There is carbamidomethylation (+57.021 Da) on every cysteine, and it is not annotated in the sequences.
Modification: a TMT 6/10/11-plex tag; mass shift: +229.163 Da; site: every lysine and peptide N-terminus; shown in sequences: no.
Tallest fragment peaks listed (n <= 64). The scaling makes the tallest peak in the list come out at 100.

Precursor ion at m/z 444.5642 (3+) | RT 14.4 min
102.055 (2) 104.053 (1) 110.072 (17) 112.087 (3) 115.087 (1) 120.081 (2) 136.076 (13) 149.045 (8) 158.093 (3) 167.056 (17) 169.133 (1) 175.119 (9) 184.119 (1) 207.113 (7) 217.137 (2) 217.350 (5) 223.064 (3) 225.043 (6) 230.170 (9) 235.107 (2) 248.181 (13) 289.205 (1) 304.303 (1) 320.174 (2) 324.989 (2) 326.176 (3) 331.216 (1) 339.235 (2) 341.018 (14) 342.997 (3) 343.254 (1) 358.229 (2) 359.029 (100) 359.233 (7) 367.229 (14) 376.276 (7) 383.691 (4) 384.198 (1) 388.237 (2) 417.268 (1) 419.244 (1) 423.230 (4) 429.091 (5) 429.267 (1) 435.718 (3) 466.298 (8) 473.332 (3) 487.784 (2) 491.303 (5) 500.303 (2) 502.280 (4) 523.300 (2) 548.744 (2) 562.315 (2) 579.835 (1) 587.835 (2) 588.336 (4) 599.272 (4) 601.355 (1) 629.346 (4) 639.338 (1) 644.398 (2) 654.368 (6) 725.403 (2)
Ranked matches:
1. AQAEHM[Oxidation]LMR, probable
Mods: oxidation on M6
Elemental formula: C52[13C]4H95N16[15N]O16S2
Theoretical neutral mass: 1330.6689 Da
Backbone bonds with an ion: 5 of 8
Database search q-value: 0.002
From protein: 1-phosphatidylinositol 4,5-bisphosphate phosphodiesterase gamma-1 (Plcg1, P10686)
Location: 676-684
Taxon: Rattus norvegicus
Neutral mass: 1330.671 Da
Order not fixed by the main ion series: A1-Q2, H5-M6, L7-M8
Peak labels: 102.055: Imm-E; 104.053: Imm-M; 110.072: Imm-H; 112.087: Imm-R-NH3; 158.093: y1-NH3; 175.119: y1; 230.170: cleaved tag; 419.244: y3; 423.230: p-CH4SO+++; 429.267: b2; 500.303: b3; 502.280: y4-CH4SO; 601.355: a4; 629.346: b4; 639.338: y5-CH4SO

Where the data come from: The sample was sourced from Rattus norvegicus. enzyme=trypsin. Peptides were fragmented with HCD and the spectra were recorded on Q Exactive HF.